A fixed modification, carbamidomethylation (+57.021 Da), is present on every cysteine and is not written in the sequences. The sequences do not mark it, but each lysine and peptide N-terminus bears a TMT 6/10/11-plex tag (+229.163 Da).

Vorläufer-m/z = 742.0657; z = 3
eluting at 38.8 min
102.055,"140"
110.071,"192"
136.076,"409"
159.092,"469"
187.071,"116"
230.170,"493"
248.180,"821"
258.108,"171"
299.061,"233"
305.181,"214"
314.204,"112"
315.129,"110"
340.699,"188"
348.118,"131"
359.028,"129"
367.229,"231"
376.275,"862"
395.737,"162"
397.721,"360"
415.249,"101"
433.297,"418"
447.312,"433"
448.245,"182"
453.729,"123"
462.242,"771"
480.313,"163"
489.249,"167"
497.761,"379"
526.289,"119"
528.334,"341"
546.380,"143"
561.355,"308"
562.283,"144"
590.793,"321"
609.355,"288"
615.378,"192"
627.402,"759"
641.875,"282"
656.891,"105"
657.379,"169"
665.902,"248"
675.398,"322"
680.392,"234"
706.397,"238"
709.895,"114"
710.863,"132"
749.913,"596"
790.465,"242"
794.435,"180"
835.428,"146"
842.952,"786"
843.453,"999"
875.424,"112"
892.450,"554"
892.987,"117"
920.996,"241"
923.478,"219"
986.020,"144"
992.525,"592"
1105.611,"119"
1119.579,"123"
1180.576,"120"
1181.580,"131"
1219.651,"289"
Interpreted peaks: 376.28: y1, 447.31: y2, 561.36: y3, 675.40: y4, 835.43: y5, 892.45: y6, 1119.58: y9, 415.25: b2, 528.33: b3, 627.40: b4, 790.47: b5, 992.53: b7, 1105.61: b8, 1219.65: b10, 875.42: y6-NH3, 136.08: Y immonium, 230.17: cleaved tag
Rank 1: GQIVYSDLGGLGCNNAK
Match confidence: confident, 99%
Mods: only the fixed ones
Mass error: +1.3 ppm
Share of listed intensity explained: 34%
Cleavages seen: 13 of 16
From protein: DUF169 domain-containing protein (DQK91_10965, A0A6P1ZIZ5)
Residues: 62-78
Neutral mass: 2223.175 Da
Order not fixed by the main ion series: G1-Q2, S6-D7

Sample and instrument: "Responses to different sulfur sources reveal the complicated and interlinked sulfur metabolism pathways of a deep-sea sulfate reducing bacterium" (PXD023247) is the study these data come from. This one is from Oceanidesulfovibrio marinus. Conditions of this sample: run type: fraction series; strain: CS1; material: cells. The digesting enzyme was trypsin. Spectra were acquired by HCD fragmentation; the instrument was Q Exactive Plus.